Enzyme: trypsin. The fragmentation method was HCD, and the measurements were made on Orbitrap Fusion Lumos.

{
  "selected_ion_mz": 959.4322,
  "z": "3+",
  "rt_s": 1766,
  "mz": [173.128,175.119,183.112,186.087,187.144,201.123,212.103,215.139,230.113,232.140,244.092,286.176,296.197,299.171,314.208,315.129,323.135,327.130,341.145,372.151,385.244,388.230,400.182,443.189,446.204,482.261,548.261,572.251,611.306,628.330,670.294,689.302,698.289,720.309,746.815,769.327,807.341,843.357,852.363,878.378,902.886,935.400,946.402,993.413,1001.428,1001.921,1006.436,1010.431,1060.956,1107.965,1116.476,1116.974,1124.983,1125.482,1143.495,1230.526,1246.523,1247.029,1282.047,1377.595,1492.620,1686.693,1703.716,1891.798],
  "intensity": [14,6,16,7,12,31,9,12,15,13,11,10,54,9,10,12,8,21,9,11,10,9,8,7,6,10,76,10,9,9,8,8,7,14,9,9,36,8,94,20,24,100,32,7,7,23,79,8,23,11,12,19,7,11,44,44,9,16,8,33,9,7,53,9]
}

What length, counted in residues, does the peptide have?
Peptide length = 28 residues.

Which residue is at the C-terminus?
R, that is, arginine.

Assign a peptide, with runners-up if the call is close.
#1 VTIANEQMQSAPNN(+0.98)FSHAGASGDC(+57.02)GVGR [firm]

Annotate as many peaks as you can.
935.400: y10, 852.363: y17++, 1006.436: y11, 548.261: y5, 296.197: b3-H2O, 1703.716: y17, 1143.495: y12, 1230.526: y13, 807.341: y8, 1377.595: y14, 201.123: b2, 1060.956: y21++, 327.130: int PNN(+0.98), 878.378: y9, 183.112: b2-H2O, 1247.029: y24++ isotope, 173.128: a2, 720.309: y7, 232.140: y2, 187.144: int TI-CO, 315.129: int ANE, 215.139: int TI, 372.151: int NEQ, 244.092: int NE, 1125.482: y12-H2O, 572.251: y12++, 385.244: b4, 286.176: int TIA, 482.261: b5-NH3, 314.208: b3, 628.330: b6, 1492.620: y15, 1246.523: y24++, 212.103: int PN, 746.815: y15++, 299.171: int IAN, 388.230: y4, 611.306: b6-NH3, 843.357: y17-H2O++, 1282.047: y25++, 689.302: y14++, 443.189: int ANEQ, 186.087: int AN, 1124.983: y22++, 698.289: int PNN(+0.98)FSH, 1686.693: y17-NH3, 175.119: y1

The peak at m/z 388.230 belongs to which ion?
What appears at m/z 388.230 is y4, namely the last 4 residues (GVGR), charge 1+.

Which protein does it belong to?
Fimbrillin family protein (PIOMA14_I_0379, A0A0S3UHL0), residues 130 to 157.